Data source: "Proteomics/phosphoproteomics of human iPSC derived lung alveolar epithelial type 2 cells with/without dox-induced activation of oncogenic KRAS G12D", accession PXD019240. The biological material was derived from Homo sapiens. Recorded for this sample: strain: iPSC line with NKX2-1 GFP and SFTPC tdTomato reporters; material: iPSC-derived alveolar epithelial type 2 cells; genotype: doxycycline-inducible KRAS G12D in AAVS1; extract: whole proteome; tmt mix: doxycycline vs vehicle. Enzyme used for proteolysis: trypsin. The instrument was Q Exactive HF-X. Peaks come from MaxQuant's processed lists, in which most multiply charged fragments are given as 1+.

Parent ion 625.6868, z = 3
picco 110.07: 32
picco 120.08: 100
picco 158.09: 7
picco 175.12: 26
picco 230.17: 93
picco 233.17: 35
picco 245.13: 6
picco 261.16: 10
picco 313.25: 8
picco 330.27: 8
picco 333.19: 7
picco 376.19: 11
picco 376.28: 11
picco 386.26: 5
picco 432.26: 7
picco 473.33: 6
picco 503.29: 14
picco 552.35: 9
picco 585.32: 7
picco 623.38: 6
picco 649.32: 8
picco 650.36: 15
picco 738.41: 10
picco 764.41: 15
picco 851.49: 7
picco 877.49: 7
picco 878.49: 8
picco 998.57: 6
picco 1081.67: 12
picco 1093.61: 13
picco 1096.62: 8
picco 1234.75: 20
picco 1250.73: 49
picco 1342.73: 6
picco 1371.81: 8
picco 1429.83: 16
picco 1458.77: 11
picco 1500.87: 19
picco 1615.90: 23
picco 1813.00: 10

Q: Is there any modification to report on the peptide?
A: Yes: a TMT 6/10/11-plex tag on K7.

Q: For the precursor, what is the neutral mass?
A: Neutral mass = 3 × (m/z − 1.00728) = 1874.039 Da.

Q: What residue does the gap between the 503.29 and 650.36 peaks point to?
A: The two peaks differ by 147.07; this matches phenylalanine (F), residue mass 147.07.

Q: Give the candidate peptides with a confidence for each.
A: FLDAGHK[TMT6plex]LNFAVASR
How sure: near certain, 99%

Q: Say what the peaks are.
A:
| m/z | ion |
|---|---|
| 110.07 | imm. H |
| 120.08 | imm. F |
| 158.09 | y1-NH3 |
| 175.12 | y1 |
| 230.17 | intact tag |
| 233.17 | a2 |
| 245.13 | y2-NH3 |
| 261.16 | b2 |
| 333.19 | y3 |
| 376.19 | b3 |
| 432.26 | y4 |
| 503.29 | y5 |
| 552.35 | int. GHK[TMT6plex] |
| 623.38 | int. AGHK[TMT6plex] |
| 650.36 | y6 |
| 764.41 | y7 |
| 877.49 | y8 |
| 998.57 | b7 |
| 1234.75 | y9 |
| 1371.81 | y10 |